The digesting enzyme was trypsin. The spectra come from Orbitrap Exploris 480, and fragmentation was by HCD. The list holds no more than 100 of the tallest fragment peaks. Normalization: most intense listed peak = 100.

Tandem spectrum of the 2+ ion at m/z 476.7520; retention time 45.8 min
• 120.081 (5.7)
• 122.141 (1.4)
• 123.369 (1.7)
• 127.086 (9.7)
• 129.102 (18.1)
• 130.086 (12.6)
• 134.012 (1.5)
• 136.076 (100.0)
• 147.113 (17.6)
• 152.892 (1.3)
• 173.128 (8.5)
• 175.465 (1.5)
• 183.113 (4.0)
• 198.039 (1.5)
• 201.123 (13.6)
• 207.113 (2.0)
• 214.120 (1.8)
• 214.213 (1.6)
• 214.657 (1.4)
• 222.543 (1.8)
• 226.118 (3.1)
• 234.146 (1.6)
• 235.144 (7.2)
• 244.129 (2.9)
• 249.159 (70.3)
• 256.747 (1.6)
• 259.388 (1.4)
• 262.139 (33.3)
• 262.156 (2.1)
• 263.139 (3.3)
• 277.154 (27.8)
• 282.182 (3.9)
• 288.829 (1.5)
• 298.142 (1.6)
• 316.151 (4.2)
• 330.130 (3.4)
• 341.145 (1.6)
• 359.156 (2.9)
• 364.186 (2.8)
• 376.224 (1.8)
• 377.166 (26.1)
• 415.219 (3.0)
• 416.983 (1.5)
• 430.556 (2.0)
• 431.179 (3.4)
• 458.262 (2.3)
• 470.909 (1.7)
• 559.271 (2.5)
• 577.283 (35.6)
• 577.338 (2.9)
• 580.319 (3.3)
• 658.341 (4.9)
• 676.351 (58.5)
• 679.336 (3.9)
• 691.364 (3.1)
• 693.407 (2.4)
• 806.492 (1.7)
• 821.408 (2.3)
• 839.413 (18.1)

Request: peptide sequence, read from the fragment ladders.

From precursor m/z 476.7520 and charge 2+, the neutral mass comes to 951.489 Da.

y ladder (C-terminus first), start = water + proton (19.018):
y1 147.113: +128.095 = K
y2 262.139: +115.026 = D
y3 377.166: +115.027 = D
y5 577.283: +200.117 = a mass that would fit L/I + S, or T + V
y6 676.351: +99.068 = V
y7 839.413: +163.062 = Y
Gap from the last y ion to MH+: 113.08 = L/I

With a proton (1.007) as the starting point, the b ladder from the N-terminus reads:
b2 277.154: +276.147 = a mass that would fit L/I + Y
b3 376.224: +99.070 = V
b ion 691.364: +315.140 = a mass that would fit E + W
Subtract the last b ion from the whole peptide (MH+, less water): 243.12 = a mass that would fit D + K, or R + S

These singly charged ions give only part of the sequence: LYV<gap 200.117>DDK. Read L as L or I.

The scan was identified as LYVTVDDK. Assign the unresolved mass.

- TV: calculated 200.116, observed 200.117
Calculated mass 951.491 Da; observed 951.489 Da.

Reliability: 99%
Peak identities: 129.102 y1-H2O, 130.086 y1-NH3, 136.076 imm(Y), 147.113 y1, 173.128 VT-CO internal, 183.113 VT-H2O internal, 201.123 VT internal, 235.144 YV-CO internal, 244.129 y2-H2O, 249.159 a2, 262.139 y2, 263.139 YV internal, 277.154 b2, 316.151 TVD internal, 330.130 VDD internal, 359.156 y3-H2O, 364.186 YVT internal, 376.224 b3, 377.166 y3, 415.219 VTVD internal, 431.179 TVDD internal, 559.271 y5-H2O, 577.283 y5, 658.341 y6-H2O, 676.351 y6, 691.364 b6, 821.408 y7-H2O, 839.413 y7